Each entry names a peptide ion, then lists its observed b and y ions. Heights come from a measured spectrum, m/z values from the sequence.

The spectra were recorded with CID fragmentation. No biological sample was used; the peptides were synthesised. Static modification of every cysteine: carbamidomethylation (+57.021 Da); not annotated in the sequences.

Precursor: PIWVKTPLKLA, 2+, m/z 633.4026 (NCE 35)
203.1390	3	y2
211.1441	12	b2
271.1891	1	y5^2+
331.2340	1	y3
385.7604	1	y7^2+
397.2234	22	b3
444.3181	1	y4
468.2893	11	b8^2+
496.2918	19	b4
532.3368	37	b9^2+
541.3708	12	y5
588.8788	100	b10^2+
642.4185	13	y6
725.4344	4	b6
770.5134	24	y7
869.5818	12	y8
935.5713	4	b8
1055.6611	22	y9
1063.6663	7	b9

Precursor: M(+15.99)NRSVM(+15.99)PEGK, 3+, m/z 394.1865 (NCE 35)
147.1128	7	y1
167.0921	1	y3^2+
204.1343	9	y2
209.5970	4	b3^2+
253.1130	6	b4^2+
262.0856	5	b2
289.1361	33	y5^2+
302.6472	8	b5^2+
333.1768	11	y3
338.6703	4	y6^2+
376.1649	100	b6^2+
418.1867	8	b3
424.6913	5	b7^2+
430.2296	55	y4
460.2369	22	y8^2+
489.2126	19	b8^2+
505.2188	15	b4
517.2584	16	y9^2+
577.2650	18	y5
604.2872	11	b5
676.3334	1	y6
751.3226	3	b6

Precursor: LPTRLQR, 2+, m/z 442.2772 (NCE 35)
175.1190	61	y1
211.1441	8	b2
286.6850	10	y4^2+
303.1775	11	y2
312.1918	3	b3
337.2088	16	y5^2+
355.2214	7	b6^2+
385.7352	71	y6^2+
416.2616	35	y3
468.2929	16	b4
572.3627	3	y4
581.3770	10	b5
673.4104	7	y5
709.4355	100	b6
770.4631	4	y6

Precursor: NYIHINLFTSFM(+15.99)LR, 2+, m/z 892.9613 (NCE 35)
278.1135	3	b2
288.2030	3	y2
391.1976	20	b3
435.2384	6	y3
459.2311	6	y7^2+
508.2716	8	b8^2+
528.2565	28	b4
582.3068	17	y4
602.3115	9	b10^2+
629.3367	20	y10^2+
641.3406	50	b5
669.3389	23	y5
675.8457	10	b11^2+
697.8661	96	y11^2+
754.4081	27	y12^2+
755.3835	19	b6
770.3865	42	y6
805.9054	15	b13^2+
835.9398	17	y13^2+
868.4676	28	b7
917.4550	34	y7
1015.5359	24	b8
1030.5391	24	y8
1116.5836	10	b9
1144.5819	100	y9
1203.6157	7	b10
1257.6660	54	y10
1350.6841	3	b11
1394.7250	44	y11
1497.7195	7	b12
1507.8090	4	y12
1610.8036	9	b13

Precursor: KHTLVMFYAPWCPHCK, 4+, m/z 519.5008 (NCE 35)
147.1128	1	y1
154.0754	1	y2^2+
181.0899	1	y4^3+
184.1080	1	b3^2+
234.4334	1	y5^3+
237.4721	1	b6^3+
240.6501	1	b4^2+
266.1612	1	b2
271.1312	2	y4^2+
286.4949	1	b7^3+
290.1843	7	b5^2+
296.4599	1	y6^3+
307.1435	3	y2
328.8108	9	y7^3+
351.1465	1	y5^2+
352.4898	3	y8^3+
355.7045	14	b6^2+
364.5284	1	b9^3+
367.2088	2	b3
396.8793	2	b10^3+
406.8443	7	y9^3+
429.2387	30	b7^2+
444.1862	7	y6^2+
444.2024	7	y3
458.9058	6	b11^3+
480.2929	6	b4
492.7126	100	y7^2+
499.5472	28	y11^3+
510.7704	21	b8^2+
512.2493	3	b12^3+
528.2311	33	y8^2+
532.5701	3	y12^3+
541.2551	16	y4
544.6002	1	b13^3+
546.2889	24	b9^2+
570.2648	1	y13^3+
579.3613	12	b5
590.2866	1	b14^3+
594.8154	4	b10^2+
609.7628	67	y9^2+
643.6301	6	b15^3+
649.6336	5	y15^3+
683.2970	62	y10^2+
687.8550	3	b11^2+
701.2858	5	y5
710.4018	8	b6
748.8173	27	y11^2+
767.8703	1	b12^2+
798.3514	3	y12^2+
816.3967	1	b13^2+
857.4702	4	b7
884.9261	1	b14^2+
887.3651	2	y6
905.4173	1	y14^2+
964.9415	1	b15^2+
984.4178	5	y7
1020.5335	1	b8
1055.4550	1	y8
1091.5707	1	b9
1218.5183	1	y9

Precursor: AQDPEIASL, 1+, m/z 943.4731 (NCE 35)
290.1711	1	y3
315.1299	1	b3
403.2551	1	y4
412.1827	1	b4
532.2977	1	y5
541.2253	7	b5
629.3505	32	y6
654.3093	61	b6
725.3464	100	b7
744.3774	11	y7
812.3785	66	b8
872.4360	1	y8

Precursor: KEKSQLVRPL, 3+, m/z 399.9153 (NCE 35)
132.1019	1	y1
193.6235	1	b3^2+
229.1547	12	y2
237.1396	1	b4^2+
242.6657	3	y4^2+
258.1448	4	b2
299.2078	4	y5^2+
301.1689	1	b5^2+
357.7109	4	b6^2+
385.2558	37	y3
386.2398	6	b3
406.7531	1	y7^2+
407.2451	1	b7^2+
470.8005	24	y8^2+
473.2718	1	b4
484.3242	76	y4
485.2956	18	b8^2+
535.3218	100	y9^2+
597.4083	37	y5
601.3304	1	b5
714.4145	1	b6
725.4669	2	y6
812.4988	7	y7
813.4828	2	b7

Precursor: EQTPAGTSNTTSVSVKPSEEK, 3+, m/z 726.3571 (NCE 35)
258.1085	5	b2
276.1554	2	y2
295.1450	1	y5^2+
359.1561	8	b3
359.1925	8	y6^2+
405.1980	1	y3
452.2427	14	y8^2+
492.2300	2	y4
501.7769	2	y9^2+
527.2460	1	b5
545.2930	2	y10^2+
584.2675	1	b6
589.2828	4	y5
595.8168	2	y11^2+
646.3406	3	y12^2+
685.3151	1	b7
703.3621	11	y13^2+
717.3777	9	y6
797.4020	25	y15^2+
825.9127	100	y16^2+
861.4312	18	y17^2+
886.3901	1	b9
903.4782	1	y8
951.4580	6	b19^2+
987.4378	1	b10
1024.5107	1	y20^2+
1089.5786	1	y10
1274.5859	1	b13
1291.6740	1	y12

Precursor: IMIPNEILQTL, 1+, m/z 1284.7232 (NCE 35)
358.2159	1	b3
455.2686	1	b4
474.2922	1	y4
569.3116	4	b5
587.3763	1	y5
698.3542	23	b6
716.4189	1	y6
811.4382	52	b7
830.4618	1	y7
924.5223	32	b8
927.5146	100	y8
1040.5986	37	y9
1052.5809	68	b9
1153.6285	53	b10
1171.6392	2	y10

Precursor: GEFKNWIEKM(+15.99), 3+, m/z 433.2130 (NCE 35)
166.0532	4	y1
187.0713	17	b2
212.0990	1	y3^2+
268.6411	6	y4^2+
294.1482	1	y2
334.1397	2	b3
361.6807	3	y5^2+
381.6821	7	b6^2+
418.7022	2	y6^2+
423.1908	68	y3
438.2242	11	b7^2+
462.2347	8	b4
482.7497	7	y7^2+
502.7455	2	b8^2+
536.2748	11	y4
556.2839	100	y8^2+
566.7929	3	b9^2+
620.8052	1	y9^2+
722.3542	1	y5
762.3569	12	b6
836.3971	1	y6
875.4410	1	b7
1004.4836	1	b8

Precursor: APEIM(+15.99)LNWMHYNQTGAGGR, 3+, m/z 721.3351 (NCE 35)
209.1139	1	y5^2+
232.1404	1	y2
259.6377	1	y6^2+
289.1619	3	y3
298.1397	12	b3
323.6670	1	y7^2+
360.1990	2	y4
380.6884	1	y8^2+
411.2238	8	b4
417.2205	17	y5
462.2201	5	y9^2+
518.2681	20	y6
530.7496	26	y10^2+
558.2592	7	b5
596.2698	15	y11^2+
620.2861	20	b10^2+
646.3267	11	y7
671.3433	9	b6
689.3094	33	y12^2+
701.8177	16	b11^2+
746.3309	38	y13^2+
758.8392	7	b12^2+
760.3696	24	y8
785.3862	8	b7
802.8730	55	y14^2+
822.8685	9	b13^2+
873.3923	4	b14^2+
876.3907	100	y15^2+
901.9031	11	b15^2+
923.4330	25	y9
932.9327	73	y16^2+
965.9324	12	b17^2+
971.4655	4	b8
994.4431	2	b18^2+
997.4540	64	y17^2+
1045.9803	3	y18^2+
1060.4918	10	y10
1102.5060	8	b9
1191.5323	3	y11
1239.5649	2	b10
1377.6117	1	y12
1402.6283	1	b11
1491.6547	1	y13
1516.6711	1	b12

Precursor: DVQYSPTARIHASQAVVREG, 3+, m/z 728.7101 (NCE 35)
205.0819	1	y2
215.1026	3	b2
280.1635	1	y5^2+
343.1612	10	b3
361.1830	3	y3
423.2274	1	y8^2+
460.2514	4	y4
506.2245	9	b4
527.2755	6	y10^2+
559.3198	7	y5
566.2933	6	b10^2+
593.2566	7	b5
630.3569	8	y6
634.8228	11	b11^2+
661.8680	9	y12^2+
690.3093	28	b6
697.3866	20	y13^2+
713.8573	5	b13^2+
747.9104	5	y14^2+
758.4155	4	y7
777.8866	3	b14^2+
791.3570	1	b7
796.4368	95	y15^2+
813.4052	9	b15^2+
839.9528	91	y16^2+
845.4476	11	y8
862.3941	1	b8
862.9394	6	b16^2+
912.4736	13	b17^2+
916.4847	11	y9
921.4845	100	y17^2+
985.5137	30	y18^2+
990.5241	1	b18^2+
1018.4952	1	b9
1053.5436	3	y10
1131.5793	4	b10
1166.6277	1	y11
1268.6382	1	b11
1393.7659	1	y13
1625.8031	1	b15